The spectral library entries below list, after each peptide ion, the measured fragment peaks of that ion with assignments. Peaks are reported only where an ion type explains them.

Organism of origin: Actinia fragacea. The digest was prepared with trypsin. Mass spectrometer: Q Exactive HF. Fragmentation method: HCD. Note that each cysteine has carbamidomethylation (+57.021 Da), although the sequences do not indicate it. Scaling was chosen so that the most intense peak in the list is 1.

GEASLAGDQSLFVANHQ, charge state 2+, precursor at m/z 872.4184
[
1215.568|1.00 "y11"
1286.606|0.89 "y12"
469.212|0.52 "y4"
187.070|0.42 "b2"
568.279|0.42 "y5"
715.348|0.42 "y6"
258.107|0.38 "b3"
284.134|0.32 "y2"
327.128|0.29 "b4-H2O"
398.176|0.27 "y3"
440.211|0.26 "b5-H2O"
915.466|0.26 "y8"
345.138|0.22 "b4"
828.432|0.21 "y7"
254.149|0.20 "int. ASL-H2O"
1198.543|0.20 "y11-NH3"
1158.543|0.20 "y10"
159.076|0.18 "a2"
201.086|0.18 "int. EA"
1026.494|0.17 "y9-NH3"
1269.582|0.16 "y12-NH3"
430.228|0.16 "a5"
120.080|0.16 "imm(F)"
201.122|0.15 "int. SL"
1043.526|0.14 "y9"
1399.687|0.12 "y13"
272.159|0.12 "int. ASL"
511.247|0.12 "b6-H2O"
458.221|0.11 "b5"
110.071|0.11 "imm(H)"
1140.541|0.10 "y10-H2O"
452.185|0.10 "y4-NH3"
173.128|0.09 "int. SL-CO"
698.320|0.09 "y6-NH3"
1268.587|0.09 "y12-H2O"
343.196|0.08 "int. ASLA"
101.071|0.08 "imm(Q)"
1141.526|0.08 "y10-NH3"
1486.716|0.08 "y14"
252.108|0.08 "int. NH"
898.439|0.07 "y8-NH3"
]
Chance of being right: 0.99

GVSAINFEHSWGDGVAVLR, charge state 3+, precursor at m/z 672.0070
[
129.102|1.00 "a2"
157.097|0.38 "b2"
120.081|0.35 "imm(F)"
1059.544|0.33 "y10"
614.395|0.30 "y6"
793.886|0.26 "y14^2+"
786.442|0.25 "y8"
929.458|0.23 "y17^2+"
110.071|0.22 "imm(H)"
850.425|0.19 "y15^2+"
1196.619|0.18 "y11"
226.118|0.17 "b3-H2O"
175.118|0.17 "y1"
171.112|0.16 "int. VA"
228.133|0.14 "int. IN"
885.943|0.13 "y16^2+"
244.128|0.13 "b3"
911.440|0.13 "b18-H2O^2+"
598.808|0.12 "y11^2+"
297.154|0.12 "b4-H2O"
458.305|0.12 "y4"
920.953|0.11 "y17-NH3^2+"
159.091|0.11 "imm(W)"
383.263|0.11 "int. VAVL"
258.144|0.10 "int. VSA"
1325.652|0.09 "y12"
288.202|0.09 "y2"
410.237|0.09 "b5-H2O"
354.139|0.08 "int. EHS"
143.117|0.08 "int. VA-CO"
315.164|0.08 "b4"
]
Chance of being right: 0.99

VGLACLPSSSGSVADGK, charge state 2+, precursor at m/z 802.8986
[
991.468|1.00 "y11"
1104.552|0.16 "y12"
270.181|0.15 "b3"
1264.585|0.09 "y13"
973.454|0.09 "y11-H2O"
129.103|0.09 "a2"
133.043|0.08 "imm(C(cam))"
501.250|0.08 "b5"
204.134|0.08 "y2"
894.413|0.07 "y10"
586.338|0.07 "a6"
345.159|0.07 "int. LAC"
232.075|0.06 "int. AC"
390.199|0.06 "y4"
242.150|0.06 "int. GLA"
402.181|0.06 "int. GLAC"
185.129|0.06 "int. LA"
313.224|0.05 "a4"
807.383|0.05 "y9"
157.098|0.05 "b2"
1335.616|0.05 "y14"
147.113|0.05 "y1"
473.253|0.05 "a5"
341.219|0.05 "b4"
496.238|0.05 "y11^2+"
633.319|0.05 "y7"
614.332|0.04 "b6"
258.145|0.04 "int. SVA"
794.391|0.04 "prec-NH3^2+"
319.161|0.04 "y3"
274.122|0.04 "int. CL"
]
Chance of being right: 0.99

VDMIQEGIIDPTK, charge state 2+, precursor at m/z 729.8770
[
345.211|1.00 "y3"
104.053|0.83 "imm(M)"
346.141|0.67 "b3"
1000.525|0.59 "y9"
743.424|0.49 "y7"
872.467|0.45 "y8"
215.102|0.44 "b2"
983.500|0.42 "y9-NH3"
460.237|0.40 "y4"
1113.609|0.28 "y10"
217.136|0.28 "int. MI-CO"
573.321|0.25 "y5"
982.515|0.11 "y9-H2O"
248.160|0.11 "y2"
1359.678|0.10 "y12"
187.107|0.10 "a2"
147.112|0.10 "y1"
1244.651|0.10 "y11"
431.231|0.10 "a4"
318.146|0.09 "a3"
247.074|0.09 "int. DM"
459.225|0.09 "b4"
327.201|0.09 "y3-H2O"
428.212|0.08 "int. IQEG"
245.131|0.08 "int. MI"
101.071|0.08 "imm(Q)"
242.148|0.08 "int. IQ"
258.107|0.07 "int. QE"
491.760|0.07 "y9-H2O^2+"
360.157|0.07 "int. DMI"
171.112|0.06 "int. GI"
]
Chance of being right: 0.99

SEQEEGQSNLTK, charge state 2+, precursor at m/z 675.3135
[
876.441|1.00 "y8"
101.071|0.97 "imm(Q)"
189.087|0.84 "a2"
217.082|0.72 "b2"
1005.477|0.71 "y9"
747.396|0.71 "y7"
258.109|0.68 "int. EQ"
558.270|0.62 "y10-H2O^2+"
562.320|0.58 "y5"
129.103|0.44 "y1-H2O"
248.160|0.40 "y2"
147.113|0.36 "y1"
]
Chance of being right: 0.99